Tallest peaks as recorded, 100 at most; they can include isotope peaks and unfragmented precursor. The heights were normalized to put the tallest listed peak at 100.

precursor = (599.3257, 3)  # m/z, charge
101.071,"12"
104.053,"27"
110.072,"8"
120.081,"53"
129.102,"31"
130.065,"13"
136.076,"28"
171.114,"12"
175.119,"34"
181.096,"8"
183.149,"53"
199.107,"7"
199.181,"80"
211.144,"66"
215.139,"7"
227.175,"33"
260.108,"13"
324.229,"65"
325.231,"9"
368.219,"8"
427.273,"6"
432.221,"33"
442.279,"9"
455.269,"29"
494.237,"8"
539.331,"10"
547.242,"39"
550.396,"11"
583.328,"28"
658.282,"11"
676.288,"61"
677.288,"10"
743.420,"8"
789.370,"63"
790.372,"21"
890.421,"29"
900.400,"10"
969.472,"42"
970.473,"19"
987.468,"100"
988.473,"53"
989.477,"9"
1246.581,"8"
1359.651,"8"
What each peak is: immonium Q (101.071), immonium M (104.053), internal PT-CO (171.114), y1+ (175.119), internal PT-H2O (181.096), internal LP-CO (183.149), internal PT (199.107), a2+ (199.181), internal LP (211.144), internal TL (215.139), b2+ (227.175), internal MQ (260.108), b3+ (324.229), b3+ 13C (325.231), y3+ (432.221), internal PLLM (455.269), y8++ (494.237), y4+ (547.242), b5+ (550.396), internal PLLMQ (583.328), y5-H2O+ (658.282), y5+ (676.288), y5+ 13C (677.288), y6+ (789.370), y6+ 13C (790.372), y7+ (890.421), y8-H2O+ (969.472), y8-H2O+ 13C (970.473), y8+ (987.468), y8+ 13C (988.473), y8+ 13C2 (989.477), y10+ (1246.581), y11+ (1359.651)
Peptide: ILPLLMQPTLEDQER, probability 50% / ILPLLMQPTIEDQER, probability 50%
Precursor neutral mass: 1794.955 Da

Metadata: Digestion: trypsin. Acquisition instrument: Q Exactive.